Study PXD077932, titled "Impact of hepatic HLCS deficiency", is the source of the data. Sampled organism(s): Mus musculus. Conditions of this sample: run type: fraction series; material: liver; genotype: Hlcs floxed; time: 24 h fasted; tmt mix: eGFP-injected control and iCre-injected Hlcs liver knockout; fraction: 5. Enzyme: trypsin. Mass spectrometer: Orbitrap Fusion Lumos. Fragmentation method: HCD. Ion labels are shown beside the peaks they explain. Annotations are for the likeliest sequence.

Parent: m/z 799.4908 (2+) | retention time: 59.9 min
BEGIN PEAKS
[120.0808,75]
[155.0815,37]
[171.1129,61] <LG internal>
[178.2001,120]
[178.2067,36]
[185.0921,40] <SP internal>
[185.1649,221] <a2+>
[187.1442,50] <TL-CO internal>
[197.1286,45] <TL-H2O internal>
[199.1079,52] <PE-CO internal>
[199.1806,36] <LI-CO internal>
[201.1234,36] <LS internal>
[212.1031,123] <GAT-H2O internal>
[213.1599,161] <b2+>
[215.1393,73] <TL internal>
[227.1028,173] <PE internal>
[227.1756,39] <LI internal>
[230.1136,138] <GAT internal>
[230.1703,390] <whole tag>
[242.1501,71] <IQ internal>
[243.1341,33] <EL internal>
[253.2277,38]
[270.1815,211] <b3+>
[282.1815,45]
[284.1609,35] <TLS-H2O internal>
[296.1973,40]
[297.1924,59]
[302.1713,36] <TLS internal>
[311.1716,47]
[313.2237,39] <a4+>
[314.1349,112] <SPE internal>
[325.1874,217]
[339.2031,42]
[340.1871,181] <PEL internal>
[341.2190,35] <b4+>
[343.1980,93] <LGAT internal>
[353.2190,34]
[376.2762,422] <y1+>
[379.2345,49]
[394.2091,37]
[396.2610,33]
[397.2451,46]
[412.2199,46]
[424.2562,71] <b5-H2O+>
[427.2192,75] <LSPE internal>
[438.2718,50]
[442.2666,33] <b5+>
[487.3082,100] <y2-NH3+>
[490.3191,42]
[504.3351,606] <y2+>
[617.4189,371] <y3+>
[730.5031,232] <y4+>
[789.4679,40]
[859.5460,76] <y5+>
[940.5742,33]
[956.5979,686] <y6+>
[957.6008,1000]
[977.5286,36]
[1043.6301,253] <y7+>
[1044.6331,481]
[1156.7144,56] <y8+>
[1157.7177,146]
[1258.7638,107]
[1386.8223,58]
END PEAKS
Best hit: VLGATLSPELIQK(tmt) (confidence 0.99)
Chemical formula: C70[13C]4H129N16[15N]O21
Monoisotopic mass: 1596.9653 Da
Error: +1.1 ppm
Explained intensity: 65%
Backbone bonds with an ion: 11 of 12
Source protein: Puromycin-sensitive aminopeptidase (Npepps, Q11011)
Species: Mus musculus
Precursor neutral mass: 1596.967 Da
Order not shown by the fragments: V1-L2